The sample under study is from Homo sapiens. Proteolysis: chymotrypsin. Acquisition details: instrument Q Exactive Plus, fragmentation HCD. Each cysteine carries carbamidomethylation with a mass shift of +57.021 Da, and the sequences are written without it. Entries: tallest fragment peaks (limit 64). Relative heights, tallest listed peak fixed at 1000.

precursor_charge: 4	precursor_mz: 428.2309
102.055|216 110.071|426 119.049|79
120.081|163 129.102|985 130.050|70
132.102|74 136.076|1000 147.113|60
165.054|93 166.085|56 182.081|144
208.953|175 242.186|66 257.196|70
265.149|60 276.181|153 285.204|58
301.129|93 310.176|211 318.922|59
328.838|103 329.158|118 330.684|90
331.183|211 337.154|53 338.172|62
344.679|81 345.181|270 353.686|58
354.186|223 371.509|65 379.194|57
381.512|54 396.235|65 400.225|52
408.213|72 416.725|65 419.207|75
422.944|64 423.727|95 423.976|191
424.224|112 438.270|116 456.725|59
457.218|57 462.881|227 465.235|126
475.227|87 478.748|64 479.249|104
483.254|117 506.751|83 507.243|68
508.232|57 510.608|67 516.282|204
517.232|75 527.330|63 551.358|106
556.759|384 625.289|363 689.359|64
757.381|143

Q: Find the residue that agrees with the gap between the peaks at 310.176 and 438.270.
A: The spacing of 128.094 matches lysine (K), whose residue mass is 128.095.

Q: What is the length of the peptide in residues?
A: Peptide length = 13 residues.

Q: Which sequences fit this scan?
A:
1. RKLEQCNTELKKY 0.98

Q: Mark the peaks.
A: imm E = 102.055, imm Y = 136.076, y1 = 182.081, y4++ = 276.181, b2 = 285.204, y2 = 310.176, b6++ = 408.213, prec-H2O++++ = 423.727, prec-NH3++++ = 423.976, prec-NH3++++ 13C = 424.224, y3 = 438.270, b7-NH3++ = 456.725, b7++ = 465.235, b8-H2O++ = 506.751, b8-NH3++ = 507.243, b4 = 527.330, y4 = 551.358

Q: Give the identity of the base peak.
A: Ion imm Y is the peak at m/z 136.076: the immonium ion of tyrosine.

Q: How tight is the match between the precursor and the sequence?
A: Computed m/z 428.2305, giving +0.8 ppm error.

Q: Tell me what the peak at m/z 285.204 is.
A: Ion: b2. m/z: 285.204. Corresponds to the first 2 residues (RK), charge 1+.